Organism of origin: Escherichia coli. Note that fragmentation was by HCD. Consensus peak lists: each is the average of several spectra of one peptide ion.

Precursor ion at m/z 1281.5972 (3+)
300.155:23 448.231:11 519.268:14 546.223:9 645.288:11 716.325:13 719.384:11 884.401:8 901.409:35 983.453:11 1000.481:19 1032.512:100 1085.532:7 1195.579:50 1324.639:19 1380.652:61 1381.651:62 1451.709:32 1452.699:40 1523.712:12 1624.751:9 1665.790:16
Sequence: AEVMDVANAVLDGTDAVM[+15.9949]LSAETAAGQ[+0.9840]YPSETVAAMAR, probability 0.90
Mods: oxidation on M18 and deamidation on Q27; Matched intensity: 78%; Bonds covered: 16 of 37; Source protein: Pyruvate kinase II (pykA, P21599); Protein's organism: Escherichia coli; Residues whose order the peaks leave open: A1-V3, M4-D5, N8-A9, L11-E22, P29-E31, T32-V33, A35-R38
Peak assignments: y10 1032.512 | y13 1381.651 | y11 1195.579 | y14 1452.699 | b9 901.409 | b3 300.155 | y12 1324.639 | b10 1000.481 | y5 519.268 | b7 716.325 | y15 1523.712 | b6 645.288 | y4 448.231 | b10-NH3 983.453 | y7 719.384 | y16 1624.751 | b5 546.223